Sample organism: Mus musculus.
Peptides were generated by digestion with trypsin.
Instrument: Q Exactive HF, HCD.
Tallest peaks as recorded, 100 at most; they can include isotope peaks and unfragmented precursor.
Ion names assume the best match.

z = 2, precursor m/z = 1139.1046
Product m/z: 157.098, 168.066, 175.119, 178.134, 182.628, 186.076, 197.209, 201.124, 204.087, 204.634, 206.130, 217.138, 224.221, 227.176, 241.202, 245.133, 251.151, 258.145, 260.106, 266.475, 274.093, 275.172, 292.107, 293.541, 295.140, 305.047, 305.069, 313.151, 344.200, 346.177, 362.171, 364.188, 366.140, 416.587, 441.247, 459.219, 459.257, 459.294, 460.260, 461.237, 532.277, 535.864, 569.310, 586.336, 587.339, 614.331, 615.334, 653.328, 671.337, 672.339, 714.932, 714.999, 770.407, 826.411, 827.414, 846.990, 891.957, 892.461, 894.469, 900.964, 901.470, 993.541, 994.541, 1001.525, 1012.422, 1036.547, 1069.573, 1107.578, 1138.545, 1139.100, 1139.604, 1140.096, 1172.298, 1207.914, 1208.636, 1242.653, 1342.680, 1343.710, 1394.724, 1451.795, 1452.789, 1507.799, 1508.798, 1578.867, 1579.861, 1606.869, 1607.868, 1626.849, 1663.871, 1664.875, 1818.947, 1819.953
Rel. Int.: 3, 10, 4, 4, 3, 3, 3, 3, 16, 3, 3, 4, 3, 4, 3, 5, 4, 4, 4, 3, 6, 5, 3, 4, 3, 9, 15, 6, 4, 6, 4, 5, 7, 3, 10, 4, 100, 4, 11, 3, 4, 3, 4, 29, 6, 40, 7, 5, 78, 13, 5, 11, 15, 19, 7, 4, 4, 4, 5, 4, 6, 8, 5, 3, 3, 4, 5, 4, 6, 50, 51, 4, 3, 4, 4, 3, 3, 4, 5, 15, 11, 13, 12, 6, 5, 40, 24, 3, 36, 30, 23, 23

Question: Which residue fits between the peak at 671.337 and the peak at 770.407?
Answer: Measured gap 99.070 versus residue mass 99.068: a match to valine (V).

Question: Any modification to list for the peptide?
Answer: Nope.

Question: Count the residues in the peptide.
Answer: Residue count: 20.

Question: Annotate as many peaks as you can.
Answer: 275.172 is y(2) +QK | 459.257 is y(4) +PS | 671.337 is y(6) +PD | 770.407 is y(7) +V | 1069.573 is y(9) +WL | 1451.795 is y(13) | 1663.871 is y(15) +PD | 900.964 is y(16)(2+) +H | 364.188 is b(3) +LYS | 614.331 is b(5) +LH | 826.411 is b(7) +PD | 1036.547 is b(9) +PI | 1107.578 is b(10) +A | 1208.636 is b(11) +T | 1394.724 is b(12) +W | 1507.799 is b(13) +L | 1606.869 is b(14) +V | 1818.947 is b(16) +PD | 258.145 is y(2)-17 | 441.247 is y(4)-18 | 653.328 is y(6)-18 | 891.957 is y(16)-18(2+) | 346.177 is b(3)-18 | 586.336 is a(5) | 1578.867 is a(14) | 1139.100 is precursor(2+) | 201.124 is int(SL) | 251.151 is int(LH) | 295.140 is int(PSQ-18) | 313.151 is int(PSQ) | 569.310 is int(PIATW) | 460.260 is y(4) M+1 | 587.339 is a(5) M+1 | 615.334 is b(5) M+1 | 672.339 is y(6) M+1 | 827.414 is b(7) M+1 | 892.461 is y(16)-18(2+) M+1 | 901.470 is y(16)(2+) M+1 | 1139.604 is precursor(2+) M+1 | 1140.096 is precursor(2+) M+2 | 1452.789 is y(13) M+1 | 1508.798 is b(13) M+1 | 1579.861 is a(14) M+1 | 1607.868 is b(14) M+1 | 1664.875 is y(15) M+1 | 1819.953 is b(16) M+1

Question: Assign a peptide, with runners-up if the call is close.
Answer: LYSLHPDPIATWLVPDPSQK [0.99]